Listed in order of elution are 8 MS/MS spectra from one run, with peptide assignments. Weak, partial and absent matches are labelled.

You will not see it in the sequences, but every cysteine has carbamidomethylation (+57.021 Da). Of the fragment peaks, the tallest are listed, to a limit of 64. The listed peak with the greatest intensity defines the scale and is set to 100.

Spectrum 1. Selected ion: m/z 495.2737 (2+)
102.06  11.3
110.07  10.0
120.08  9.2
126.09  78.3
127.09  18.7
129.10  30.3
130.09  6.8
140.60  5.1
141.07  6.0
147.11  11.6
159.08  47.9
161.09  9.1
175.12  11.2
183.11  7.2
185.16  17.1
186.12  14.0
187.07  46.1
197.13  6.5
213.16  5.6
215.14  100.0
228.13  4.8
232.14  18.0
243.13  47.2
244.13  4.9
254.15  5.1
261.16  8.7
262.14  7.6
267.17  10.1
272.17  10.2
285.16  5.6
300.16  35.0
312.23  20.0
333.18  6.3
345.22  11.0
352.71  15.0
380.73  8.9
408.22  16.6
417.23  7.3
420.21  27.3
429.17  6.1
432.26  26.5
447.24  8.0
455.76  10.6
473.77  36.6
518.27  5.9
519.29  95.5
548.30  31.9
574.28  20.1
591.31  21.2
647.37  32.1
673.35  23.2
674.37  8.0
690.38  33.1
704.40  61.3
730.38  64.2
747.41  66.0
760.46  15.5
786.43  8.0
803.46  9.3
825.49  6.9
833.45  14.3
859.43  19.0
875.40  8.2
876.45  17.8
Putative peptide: LEGK[Carbamyl]SSLGR
Probability: 90%
Calculated mass: 988.5302 Da | Explained intensity: 47% | Neutral mass: 988.533 Da | Residues whose order the peaks leave open: none
Peaks accounted for:
102.06  11.3 "imm. E"
110.07  10.0 "unknown"
120.08  9.2 "unknown"
126.09  78.3 "unknown"
127.09  18.7 "unknown"
129.10  30.3 "unknown"
130.09  6.8 "unknown"
140.60  5.1 "unknown"
141.07  6.0 "unknown"
147.11  11.6 "unknown"
159.08  47.9 "int EG-CO"
161.09  9.1 "unknown"
175.12  11.2 "y1"
183.11  7.2 "unknown"
185.16  17.1 "unknown"
186.12  14.0 "unknown"
187.07  46.1 "int EG"
197.13  6.5 "unknown"
213.16  5.6 "unknown"
215.14  100.0 "a2"
228.13  4.8 "unknown"
232.14  18.0 "y2"
243.13  47.2 "b2"
244.13  4.9 "unknown"
254.15  5.1 "unknown"
261.16  8.7 "unknown"
262.14  7.6 "unknown"
267.17  10.1 "unknown"
272.17  10.2 "unknown"
285.16  5.6 "unknown"
300.16  35.0 "b3"
312.23  20.0 "unknown"
333.18  6.3 "unknown"
345.22  11.0 "y3"
352.71  15.0 "unknown"
380.73  8.9 "unknown"
408.22  16.6 "unknown"
417.23  7.3 "unknown"
420.21  27.3 "unknown"
429.17  6.1 "unknown"
432.26  26.5 "y4"
447.24  8.0 "unknown"
455.76  10.6 "unknown"
473.77  36.6 "unknown"
518.27  5.9 "unknown"
519.29  95.5 "y5"
548.30  31.9 "unknown"
574.28  20.1 "unknown"
591.31  21.2 "unknown"
647.37  32.1 "unknown"
673.35  23.2 "unknown"
674.37  8.0 "unknown"
690.38  33.1 "y6"
704.40  61.3 "unknown"
730.38  64.2 "y7-NH3"
747.41  66.0 "y7"
760.46  15.5 "unknown"
786.43  8.0 "unknown"
803.46  9.3 "unknown"
825.49  6.9 "unknown"
833.45  14.3 "unknown"
859.43  19.0 "y8-NH3"
875.40  8.2 "unknown"
876.45  17.8 "y8"

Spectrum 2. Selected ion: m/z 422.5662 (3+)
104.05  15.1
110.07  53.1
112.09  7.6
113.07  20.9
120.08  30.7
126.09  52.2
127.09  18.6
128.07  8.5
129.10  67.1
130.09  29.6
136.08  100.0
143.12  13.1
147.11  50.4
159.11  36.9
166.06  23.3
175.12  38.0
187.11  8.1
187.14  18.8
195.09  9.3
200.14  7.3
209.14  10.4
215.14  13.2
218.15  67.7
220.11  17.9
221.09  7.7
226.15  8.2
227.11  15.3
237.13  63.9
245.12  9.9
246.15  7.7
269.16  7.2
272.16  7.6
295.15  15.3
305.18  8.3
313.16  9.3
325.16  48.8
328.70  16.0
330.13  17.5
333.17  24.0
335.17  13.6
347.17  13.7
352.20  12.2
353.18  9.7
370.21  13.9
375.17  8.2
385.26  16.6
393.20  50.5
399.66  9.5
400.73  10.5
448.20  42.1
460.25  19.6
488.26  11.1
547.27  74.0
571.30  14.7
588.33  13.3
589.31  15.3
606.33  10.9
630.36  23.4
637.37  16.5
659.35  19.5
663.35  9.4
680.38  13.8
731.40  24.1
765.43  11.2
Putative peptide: VHPK[Acetyl]TIVDDAK selected as M+1
Probability: 90%
Calculated mass: 1263.6823 Da | Explained intensity: 39% | Neutral mass: 1264.677 Da (M+1 peak) | Residues whose order the peaks leave open: V1-H2, P3-I6
Peaks accounted for:
104.05  15.1 "unknown"
110.07  53.1 "imm. H"
112.09  7.6 "unknown"
113.07  20.9 "unknown"
120.08  30.7 "unknown"
126.09  52.2 "imm. K(ac)-NH3"
127.09  18.6 "unknown"
128.07  8.5 "unknown"
129.10  67.1 "y1-H2O"
130.09  29.6 "y1-NH3"
136.08  100.0 "unknown"
143.12  13.1 "imm. K(ac)"
147.11  50.4 "y1"
159.11  36.9 "unknown"
166.06  23.3 "unknown"
175.12  38.0 "unknown"
187.11  8.1 "unknown"
187.14  18.8 "unknown"
195.09  9.3 "unknown"
200.14  7.3 "y2-H2O"
209.14  10.4 "a2"
215.14  13.2 "unknown"
218.15  67.7 "y2"
220.11  17.9 "unknown"
221.09  7.7 "unknown"
226.15  8.2 "unknown"
227.11  15.3 "unknown"
237.13  63.9 "b2"
245.12  9.9 "unknown"
246.15  7.7 "unknown"
269.16  7.2 "unknown"
272.16  7.6 "unknown"
295.15  15.3 "unknown"
305.18  8.3 "unknown"
313.16  9.3 "unknown"
325.16  48.8 "unknown"
328.70  16.0 "unknown"
330.13  17.5 "int VDD"
333.17  24.0 "y3"
335.17  13.6 "unknown"
347.17  13.7 "unknown"
352.20  12.2 "unknown"
353.18  9.7 "unknown"
370.21  13.9 "unknown"
375.17  8.2 "unknown"
385.26  16.6 "unknown"
393.20  50.5 "unknown"
399.66  9.5 "unknown"
400.73  10.5 "unknown"
448.20  42.1 "y4"
460.25  19.6 "unknown"
488.26  11.1 "unknown"
547.27  74.0 "y5"
571.30  14.7 "unknown"
588.33  13.3 "unknown"
589.31  15.3 "unknown"
606.33  10.9 "unknown"
630.36  23.4 "unknown"
637.37  16.5 "unknown"
659.35  19.5 "unknown"
663.35  9.4 "unknown"
680.38  13.8 "unknown"
731.40  24.1 "unknown"
765.43  11.2 "unknown"

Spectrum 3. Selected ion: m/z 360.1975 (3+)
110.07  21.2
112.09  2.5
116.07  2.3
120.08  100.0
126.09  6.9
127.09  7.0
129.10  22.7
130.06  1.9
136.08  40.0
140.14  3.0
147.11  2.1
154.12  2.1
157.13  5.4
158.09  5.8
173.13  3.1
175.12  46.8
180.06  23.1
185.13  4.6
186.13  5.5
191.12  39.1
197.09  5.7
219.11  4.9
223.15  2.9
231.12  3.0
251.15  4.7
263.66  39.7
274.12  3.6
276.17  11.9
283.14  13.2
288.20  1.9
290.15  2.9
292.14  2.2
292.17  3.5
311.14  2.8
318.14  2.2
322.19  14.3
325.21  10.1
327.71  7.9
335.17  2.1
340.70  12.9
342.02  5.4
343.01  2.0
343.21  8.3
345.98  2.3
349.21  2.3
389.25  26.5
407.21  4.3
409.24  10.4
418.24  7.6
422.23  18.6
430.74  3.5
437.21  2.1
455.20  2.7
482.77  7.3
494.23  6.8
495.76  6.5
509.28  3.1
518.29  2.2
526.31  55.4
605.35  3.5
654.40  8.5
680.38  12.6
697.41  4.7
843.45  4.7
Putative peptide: [Acetyl]-AFYKHLTR selected as M+1
Probability: 65%
Also possible: AFYK[Acetyl]HLTR selected as M+1 (20%)
Neutral mass: 1077.571 Da (M+1 peak)
Peaks accounted for under the best match:
110.07  21.2 "imm. H"
112.09  2.5 "imm. R-NH3"
116.07  2.3 "unknown"
120.08  100.0 "imm. F"
126.09  6.9 "unknown"
127.09  7.0 "unknown"
129.10  22.7 "unknown"
130.06  1.9 "unknown"
136.08  40.0 "imm. Y"
140.14  3.0 "unknown"
147.11  2.1 "unknown"
154.12  2.1 "unknown"
157.13  5.4 "unknown"
158.09  5.8 "y1-NH3"
173.13  3.1 "unknown"
175.12  46.8 "y1"
180.06  23.1 "unknown"
185.13  4.6 "unknown"
186.13  5.5 "unknown"
191.12  39.1 "unknown"
197.09  5.7 "unknown"
219.11  4.9 "unknown"
223.15  2.9 "int HL-CO"
231.12  3.0 "unknown"
251.15  4.7 "int HL"
263.66  39.7 "y4^2"
274.12  3.6 "unknown"
276.17  11.9 "y2"
283.14  13.2 "int FY-CO"
288.20  1.9 "unknown"
290.15  2.9 "unknown"
292.14  2.2 "unknown"
292.17  3.5 "unknown"
311.14  2.8 "int FY"
318.14  2.2 "unknown"
322.19  14.3 "unknown"
325.21  10.1 "unknown"
327.71  7.9 "y5^2"
335.17  2.1 "unknown"
340.70  12.9 "unknown"
342.02  5.4 "unknown"
343.01  2.0 "unknown"
343.21  8.3 "unknown"
345.98  2.3 "unknown"
349.21  2.3 "unknown"
389.25  26.5 "y3"
407.21  4.3 "unknown"
409.24  10.4 "y6^2"
418.24  7.6 "unknown"
422.23  18.6 "unknown"
430.74  3.5 "unknown"
437.21  2.1 "unknown"
455.20  2.7 "unknown"
482.77  7.3 "y7^2"
494.23  6.8 "unknown"
495.76  6.5 "unknown"
509.28  3.1 "y4-NH3"
518.29  2.2 "unknown"
526.31  55.4 "y4"
605.35  3.5 "unknown"
654.40  8.5 "y5"
680.38  12.6 "unknown"
697.41  4.7 "unknown"
843.45  4.7 "unknown"

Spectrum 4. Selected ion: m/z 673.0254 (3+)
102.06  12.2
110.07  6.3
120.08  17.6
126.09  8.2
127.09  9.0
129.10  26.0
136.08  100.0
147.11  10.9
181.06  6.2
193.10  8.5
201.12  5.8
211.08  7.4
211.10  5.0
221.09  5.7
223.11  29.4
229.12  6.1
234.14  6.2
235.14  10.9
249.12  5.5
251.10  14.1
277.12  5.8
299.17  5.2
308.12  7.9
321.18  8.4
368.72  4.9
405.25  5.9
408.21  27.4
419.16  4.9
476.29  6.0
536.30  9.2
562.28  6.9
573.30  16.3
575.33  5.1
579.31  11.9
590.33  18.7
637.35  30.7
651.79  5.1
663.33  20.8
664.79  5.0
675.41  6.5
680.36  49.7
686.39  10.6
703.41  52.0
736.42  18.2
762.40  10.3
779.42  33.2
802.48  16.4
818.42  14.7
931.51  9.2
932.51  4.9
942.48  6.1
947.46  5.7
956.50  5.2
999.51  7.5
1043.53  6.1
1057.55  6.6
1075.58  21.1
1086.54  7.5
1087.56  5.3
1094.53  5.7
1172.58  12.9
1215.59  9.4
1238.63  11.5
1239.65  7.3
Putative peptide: KYIANLVESGYVTK[Carbamyl]SSSK
Probability: 90%
Calculated mass: 2016.0528 Da | Explained intensity: 67% | Neutral mass: 2016.054 Da | Residues whose order the peaks leave open: K1-I3
Peaks accounted for:
102.06  12.2 "imm. E"
110.07  6.3 "unknown"
120.08  17.6 "unknown"
126.09  8.2 "unknown"
127.09  9.0 "unknown"
129.10  26.0 "y1-H2O"
136.08  100.0 "imm. Y"
147.11  10.9 "y1"
181.06  6.2 "unknown"
193.10  8.5 "int GY-CO"
201.12  5.8 "int VT"
211.08  7.4 "unknown"
211.10  5.0 "unknown"
221.09  5.7 "int GY"
223.11  29.4 "unknown"
229.12  6.1 "int VE"
234.14  6.2 "y2"
235.14  10.9 "unknown"
249.12  5.5 "unknown"
251.10  14.1 "unknown"
277.12  5.8 "unknown"
299.17  5.2 "int IAN"
308.12  7.9 "int SGY"
321.18  8.4 "y3"
368.72  4.9 "unknown"
405.25  5.9 "b3"
408.21  27.4 "y4"
419.16  4.9 "unknown"
476.29  6.0 "b4"
536.30  9.2 "unknown"
562.28  6.9 "y5-NH3"
573.30  16.3 "b5-NH3"
575.33  5.1 "unknown"
579.31  11.9 "y5"
590.33  18.7 "b5"
637.35  30.7 "unknown"
651.79  5.1 "unknown"
663.33  20.8 "y6-NH3"
664.79  5.0 "unknown"
675.41  6.5 "unknown"
680.36  49.7 "y6"
686.39  10.6 "b6-NH3"
703.41  52.0 "b6"
736.42  18.2 "unknown"
762.40  10.3 "y7-NH3"
779.42  33.2 "y7"
802.48  16.4 "b7"
818.42  14.7 "unknown"
931.51  9.2 "b8"
932.51  4.9 "unknown"
942.48  6.1 "y8"
947.46  5.7 "unknown"
956.50  5.2 "unknown"
999.51  7.5 "y9"
1043.53  6.1 "unknown"
1057.55  6.6 "b10-H2O"
1075.58  21.1 "b10"
1086.54  7.5 "y10"
1087.56  5.3 "unknown"
1094.53  5.7 "unknown"
1172.58  12.9 "unknown"
1215.59  9.4 "y11"
1238.63  11.5 "b11"
1239.65  7.3 "unknown"

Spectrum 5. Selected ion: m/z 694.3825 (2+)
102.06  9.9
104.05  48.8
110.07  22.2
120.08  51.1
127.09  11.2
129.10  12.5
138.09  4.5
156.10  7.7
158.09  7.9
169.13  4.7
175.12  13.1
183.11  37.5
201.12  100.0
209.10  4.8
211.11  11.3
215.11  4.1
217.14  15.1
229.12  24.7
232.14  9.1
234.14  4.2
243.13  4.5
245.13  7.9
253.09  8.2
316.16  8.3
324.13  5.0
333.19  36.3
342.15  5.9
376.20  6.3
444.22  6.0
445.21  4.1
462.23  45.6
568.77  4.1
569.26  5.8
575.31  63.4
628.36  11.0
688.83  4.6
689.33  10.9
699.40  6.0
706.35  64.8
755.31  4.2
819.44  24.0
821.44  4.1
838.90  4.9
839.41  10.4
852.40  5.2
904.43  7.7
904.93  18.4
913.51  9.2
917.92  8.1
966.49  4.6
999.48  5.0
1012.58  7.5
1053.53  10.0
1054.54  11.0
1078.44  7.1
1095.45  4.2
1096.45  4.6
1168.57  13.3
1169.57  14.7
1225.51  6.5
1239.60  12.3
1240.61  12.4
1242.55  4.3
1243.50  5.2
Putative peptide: GFK[Acetyl]VDVAPIGDVK selected as M+1
Probability: 25%
Also possible: KDAGLTARELASR (10%)
Neutral mass: 1386.750 Da (M+1 peak)
Peaks accounted for under the best match:
102.06  9.9 "unknown"
104.05  48.8 "unknown"
110.07  22.2 "unknown"
120.08  51.1 "imm. F"
127.09  11.2 "unknown"
129.10  12.5 "y1-H2O"
138.09  4.5 "unknown"
156.10  7.7 "unknown"
158.09  7.9 "unknown"
169.13  4.7 "unknown"
175.12  13.1 "unknown"
183.11  37.5 "unknown"
201.12  100.0 "unknown"
209.10  4.8 "unknown"
211.11  11.3 "unknown"
215.11  4.1 "unknown"
217.14  15.1 "unknown"
229.12  24.7 "unknown"
232.14  9.1 "unknown"
234.14  4.2 "unknown"
243.13  4.5 "unknown"
245.13  7.9 "unknown"
253.09  8.2 "unknown"
316.16  8.3 "unknown"
324.13  5.0 "unknown"
333.19  36.3 "unknown"
342.15  5.9 "unknown"
376.20  6.3 "unknown"
444.22  6.0 "unknown"
445.21  4.1 "unknown"
462.23  45.6 "unknown"
568.77  4.1 "unknown"
569.26  5.8 "unknown"
575.31  63.4 "unknown"
628.36  11.0 "y6"
688.83  4.6 "unknown"
689.33  10.9 "unknown"
699.40  6.0 "y7"
706.35  64.8 "unknown"
755.31  4.2 "unknown"
819.44  24.0 "unknown"
821.44  4.1 "unknown"
838.90  4.9 "unknown"
839.41  10.4 "unknown"
852.40  5.2 "unknown"
904.43  7.7 "unknown"
904.93  18.4 "unknown"
913.51  9.2 "y9"
917.92  8.1 "unknown"
966.49  4.6 "unknown"
999.48  5.0 "unknown"
1012.58  7.5 "y10"
1053.53  10.0 "unknown"
1054.54  11.0 "unknown"
1078.44  7.1 "unknown"
1095.45  4.2 "unknown"
1096.45  4.6 "unknown"
1168.57  13.3 "unknown"
1169.57  14.7 "unknown"
1225.51  6.5 "unknown"
1239.60  12.3 "unknown"
1240.61  12.4 "unknown"
1242.55  4.3 "unknown"
1243.50  5.2 "unknown"

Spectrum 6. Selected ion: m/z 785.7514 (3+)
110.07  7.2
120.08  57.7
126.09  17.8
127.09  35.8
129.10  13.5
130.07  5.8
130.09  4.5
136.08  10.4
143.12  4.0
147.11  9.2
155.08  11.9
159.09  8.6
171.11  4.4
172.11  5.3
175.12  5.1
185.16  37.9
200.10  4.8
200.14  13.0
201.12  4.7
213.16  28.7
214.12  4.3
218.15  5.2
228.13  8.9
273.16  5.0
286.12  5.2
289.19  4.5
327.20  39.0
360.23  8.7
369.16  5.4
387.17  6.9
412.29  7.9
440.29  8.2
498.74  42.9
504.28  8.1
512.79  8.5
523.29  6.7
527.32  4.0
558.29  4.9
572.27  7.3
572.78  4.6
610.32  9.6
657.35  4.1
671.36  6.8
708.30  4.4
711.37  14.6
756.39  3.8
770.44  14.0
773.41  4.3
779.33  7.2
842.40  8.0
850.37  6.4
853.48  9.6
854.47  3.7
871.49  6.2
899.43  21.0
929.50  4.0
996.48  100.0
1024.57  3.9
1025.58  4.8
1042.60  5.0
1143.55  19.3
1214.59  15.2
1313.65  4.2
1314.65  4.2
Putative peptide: IVNISSGVTK[Acetyl]VAFPGMTSYAAAK selected as M+1
Probability: 99%
Calculated mass: 2353.2352 Da | Explained intensity: 85% | Neutral mass: 2354.232 Da (M+1 peak) | Residues whose order the peaks leave open: I1-V2, S6-V8
Peaks accounted for:
110.07  7.2 "unknown"
120.08  57.7 "imm. F"
126.09  17.8 "imm. K(ac)-NH3"
127.09  35.8 "int PG-CO"
129.10  13.5 "y1-H2O"
130.07  5.8 "unknown"
130.09  4.5 "y1-NH3"
136.08  10.4 "imm. Y"
143.12  4.0 "imm. K(ac)"
147.11  9.2 "y1"
155.08  11.9 "int PG"
159.09  8.6 "unknown"
171.11  4.4 "int VA"
172.11  5.3 "unknown"
175.12  5.1 "unknown"
185.16  37.9 "a2"
200.10  4.8 "unknown"
200.14  13.0 "y2-H2O"
201.12  4.7 "y2-NH3"
213.16  28.7 "b2"
214.12  4.3 "int VN"
218.15  5.2 "y2"
228.13  8.9 "int NI"
273.16  5.0 "unknown"
286.12  5.2 "unknown"
289.19  4.5 "y3"
327.20  39.0 "b3"
360.23  8.7 "y4"
369.16  5.4 "unknown"
387.17  6.9 "int PGMT"
412.29  7.9 "a4"
440.29  8.2 "b4"
498.74  42.9 "y10^2"
504.28  8.1 "unknown"
512.79  8.5 "b10-NH3^2"
523.29  6.7 "y5"
527.32  4.0 "b5"
558.29  4.9 "unknown"
572.27  7.3 "y11^2"
572.78  4.6 "unknown"
610.32  9.6 "y6"
657.35  4.1 "unknown"
671.36  6.8 "unknown"
708.30  4.4 "unknown"
711.37  14.6 "y7"
756.39  3.8 "unknown"
770.44  14.0 "b8"
773.41  4.3 "unknown"
779.33  7.2 "unknown"
842.40  8.0 "y8"
850.37  6.4 "unknown"
853.48  9.6 "b9-H2O"
854.47  3.7 "b9-NH3"
871.49  6.2 "b9"
899.43  21.0 "y9"
929.50  4.0 "unknown"
996.48  100.0 "y10"
1024.57  3.9 "b10-NH3"
1025.58  4.8 "b10-NH3+i"
1042.60  5.0 "unknown"
1143.55  19.3 "y11"
1214.59  15.2 "y12"
1313.65  4.2 "y13"
1314.65  4.2 "y13+i"

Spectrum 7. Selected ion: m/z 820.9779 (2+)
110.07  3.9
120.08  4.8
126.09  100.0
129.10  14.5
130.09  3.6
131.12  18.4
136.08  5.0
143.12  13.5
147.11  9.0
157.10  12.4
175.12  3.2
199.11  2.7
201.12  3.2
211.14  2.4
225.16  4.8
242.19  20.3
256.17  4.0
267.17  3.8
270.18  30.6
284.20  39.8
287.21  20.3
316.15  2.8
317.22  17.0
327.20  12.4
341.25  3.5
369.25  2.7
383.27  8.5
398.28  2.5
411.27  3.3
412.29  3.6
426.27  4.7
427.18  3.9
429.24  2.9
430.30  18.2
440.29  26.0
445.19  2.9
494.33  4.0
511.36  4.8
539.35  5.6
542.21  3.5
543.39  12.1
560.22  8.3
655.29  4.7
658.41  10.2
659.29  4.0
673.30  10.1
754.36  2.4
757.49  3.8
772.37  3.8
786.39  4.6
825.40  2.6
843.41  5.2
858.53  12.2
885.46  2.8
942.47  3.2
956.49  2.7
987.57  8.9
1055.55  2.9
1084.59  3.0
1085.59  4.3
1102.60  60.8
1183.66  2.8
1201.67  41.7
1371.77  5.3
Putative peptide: GVLK[Acetyl]VN[Deamidated]ETVDIIGIK
Probability: 90%
Calculated mass: 1639.9396 Da | Explained intensity: 74% | Neutral mass: 1639.941 Da | Residues whose order the peaks leave open: G1-V2, G13-I14
Peaks accounted for:
110.07  3.9 "unknown"
120.08  4.8 "unknown"
126.09  100.0 "imm. K(ac)-NH3"
129.10  14.5 "a2"
130.09  3.6 "y1-NH3"
131.12  18.4 "unknown"
136.08  5.0 "unknown"
143.12  13.5 "imm. K(ac)"
147.11  9.0 "y1"
157.10  12.4 "b2"
175.12  3.2 "unknown"
199.11  2.7 "unknown"
201.12  3.2 "int TV"
211.14  2.4 "unknown"
225.16  4.8 "unknown"
242.19  20.3 "a3"
256.17  4.0 "unknown"
267.17  3.8 "unknown"
270.18  30.6 "b3"
284.20  39.8 "int LK[Acetyl]"
287.21  20.3 "unknown"
316.15  2.8 "int TVD"
317.22  17.0 "y3"
327.20  12.4 "unknown"
341.25  3.5 "unknown"
369.25  2.7 "unknown"
383.27  8.5 "int VLK[Acetyl]"
398.28  2.5 "unknown"
411.27  3.3 "unknown"
412.29  3.6 "y4-H2O"
426.27  4.7 "unknown"
427.18  3.9 "unknown"
429.24  2.9 "int TVDI"
430.30  18.2 "y4"
440.29  26.0 "b4"
445.19  2.9 "int VN[Deamidated]ET"
494.33  4.0 "unknown"
511.36  4.8 "a5"
539.35  5.6 "b5"
542.21  3.5 "unknown"
543.39  12.1 "y5"
560.22  8.3 "unknown"
655.29  4.7 "unknown"
658.41  10.2 "y6"
659.29  4.0 "unknown"
673.30  10.1 "unknown"
754.36  2.4 "unknown"
757.49  3.8 "y7"
772.37  3.8 "unknown"
786.39  4.6 "unknown"
825.40  2.6 "unknown"
843.41  5.2 "unknown"
858.53  12.2 "y8"
885.46  2.8 "unknown"
942.47  3.2 "unknown"
956.49  2.7 "unknown"
987.57  8.9 "y9"
1055.55  2.9 "unknown"
1084.59  3.0 "y10-H2O"
1085.59  4.3 "unknown"
1102.60  60.8 "y10"
1183.66  2.8 "y11-H2O"
1201.67  41.7 "y11"
1371.77  5.3 "y12"

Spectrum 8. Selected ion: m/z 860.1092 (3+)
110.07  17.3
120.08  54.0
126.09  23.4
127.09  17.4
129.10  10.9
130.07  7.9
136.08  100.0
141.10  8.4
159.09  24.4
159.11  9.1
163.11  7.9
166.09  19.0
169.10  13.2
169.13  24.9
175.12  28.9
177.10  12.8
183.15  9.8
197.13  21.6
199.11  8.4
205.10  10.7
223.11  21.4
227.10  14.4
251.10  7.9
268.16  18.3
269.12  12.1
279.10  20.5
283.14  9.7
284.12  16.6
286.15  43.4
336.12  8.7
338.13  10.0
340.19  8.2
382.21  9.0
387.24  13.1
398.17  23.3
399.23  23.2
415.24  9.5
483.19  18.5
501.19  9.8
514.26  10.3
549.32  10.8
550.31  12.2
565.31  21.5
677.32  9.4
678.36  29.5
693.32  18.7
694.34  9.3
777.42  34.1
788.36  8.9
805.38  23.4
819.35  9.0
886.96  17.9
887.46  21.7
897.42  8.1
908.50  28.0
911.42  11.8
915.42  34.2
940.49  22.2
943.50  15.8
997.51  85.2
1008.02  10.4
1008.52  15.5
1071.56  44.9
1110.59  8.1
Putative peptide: K[Acetyl]SIGHPFVYPAN[Deamidated]NLGYVENFLR
Probability: 50%
Also possible: K[Acetyl]SIGHPFVYPANN[Deamidated]LGYVENFLR (40%)
Neutral mass: 2577.306 Da
Peaks accounted for under the best match:
110.07  17.3 "imm. H"
120.08  54.0 "imm. F"
126.09  23.4 "imm. K(ac)-NH3"
127.09  17.4 "unknown"
129.10  10.9 "unknown"
130.07  7.9 "unknown"
136.08  100.0 "imm. Y"
141.10  8.4 "unknown"
159.09  24.4 "unknown"
159.11  9.1 "unknown"
163.11  7.9 "unknown"
166.09  19.0 "unknown"
169.10  13.2 "unknown"
169.13  24.9 "unknown"
175.12  28.9 "y1"
177.10  12.8 "unknown"
183.15  9.8 "unknown"
197.13  21.6 "unknown"
199.11  8.4 "unknown"
205.10  10.7 "unknown"
223.11  21.4 "unknown"
227.10  14.4 "unknown"
251.10  7.9 "unknown"
268.16  18.3 "unknown"
269.12  12.1 "unknown"
279.10  20.5 "unknown"
283.14  9.7 "unknown"
284.12  16.6 "int PAN[Deamidated]"
286.15  43.4 "unknown"
336.12  8.7 "unknown"
338.13  10.0 "unknown"
340.19  8.2 "unknown"
382.21  9.0 "unknown"
387.24  13.1 "unknown"
398.17  23.3 "int PAN[Deamidated]N"
399.23  23.2 "unknown"
415.24  9.5 "unknown"
483.19  18.5 "unknown"
501.19  9.8 "unknown"
514.26  10.3 "unknown"
549.32  10.8 "y4"
550.31  12.2 "unknown"
565.31  21.5 "b5"
677.32  9.4 "unknown"
678.36  29.5 "y5"
693.32  18.7 "unknown"
694.34  9.3 "unknown"
777.42  34.1 "y6"
788.36  8.9 "unknown"
805.38  23.4 "unknown"
819.35  9.0 "unknown"
886.96  17.9 "unknown"
887.46  21.7 "unknown"
897.42  8.1 "unknown"
908.50  28.0 "b8"
911.42  11.8 "unknown"
915.42  34.2 "unknown"
940.49  22.2 "y7"
943.50  15.8 "unknown"
997.51  85.2 "y8"
1008.02  10.4 "unknown"
1008.52  15.5 "unknown"
1071.56  44.9 "b9"
1110.59  8.1 "y9"

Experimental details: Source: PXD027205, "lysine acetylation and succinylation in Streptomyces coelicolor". Sample origin: Streptomyces coelicolor. The study maps lysine acetylation and succinylation in Streptomyces coelicolor and tests how deleting the sirtuin-type deacylases CobB1 and CobB2 changes them. Wild type was profiled for the acetylome, and wild type, ∆SccobB1 and ∆SccobB2 were quantified in three biological replicates after antibody enrichment of acetylated or succinylated peptides. Conditions of this sample: strain: M145; material: mycelium cells; medium: TSB with 50 mM glucose; time: log phase, 2 days. The protein sample was treated with trypsin for digestion. Which instrument and fragmentation? Q Exactive HF-X and HCD.